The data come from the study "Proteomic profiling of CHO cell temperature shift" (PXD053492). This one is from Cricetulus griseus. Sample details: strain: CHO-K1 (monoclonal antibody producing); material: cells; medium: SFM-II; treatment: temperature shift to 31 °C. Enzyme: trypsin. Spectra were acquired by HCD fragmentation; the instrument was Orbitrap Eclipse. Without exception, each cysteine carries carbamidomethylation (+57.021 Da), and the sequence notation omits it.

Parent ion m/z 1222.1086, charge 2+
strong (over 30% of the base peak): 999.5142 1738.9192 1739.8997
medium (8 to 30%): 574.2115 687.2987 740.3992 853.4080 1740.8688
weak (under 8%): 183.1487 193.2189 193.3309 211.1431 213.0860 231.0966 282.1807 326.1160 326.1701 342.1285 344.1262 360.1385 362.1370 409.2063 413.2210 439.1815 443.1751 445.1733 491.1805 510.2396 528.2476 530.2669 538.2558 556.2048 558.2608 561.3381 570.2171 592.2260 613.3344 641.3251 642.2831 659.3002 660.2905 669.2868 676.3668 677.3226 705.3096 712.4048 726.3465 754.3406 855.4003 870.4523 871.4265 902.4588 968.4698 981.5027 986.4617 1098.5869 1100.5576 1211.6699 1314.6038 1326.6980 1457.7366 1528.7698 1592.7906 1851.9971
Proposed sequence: ETEMTLPIAMDLVPPEDMALVK
Posterior probability: 0.99
Other contenders: nothing close
Formula: C107H179N23O35S3
Calculated mass: 2442.2096 Da
Precursor error: -2.8 ppm
Intensity explained: 64%
Bond coverage: 14 of 21
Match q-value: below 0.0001
Residues whose order the peaks leave open: E1-T2, P7-I8, P15-E16, M18-K22
Peak assignments:
561.34  y5
676.37  y6
902.46  y8
999.51  y9
1098.59  y10
1211.67  y11
1326.70  y12
1457.74  y13
1528.77  y14
1738.92  y16
1852.00  y17
231.10  b2
360.14  b3
491.18  b4
592.23  b5
705.31  b6
981.50  y9-H2O
213.09  b2-H2O
342.13  b3-H2O
574.21  b5-H2O
687.30  b6-H2O
968.47  b9-H2O
183.15  internal LP-CO
211.14  internal LP
282.18  internal PIA
344.13  internal TEM-H2O
362.14  internal TEM
413.22  internal PIAM
439.18  internal PPED
528.25  internal PIAMD
570.22  internal PPEDM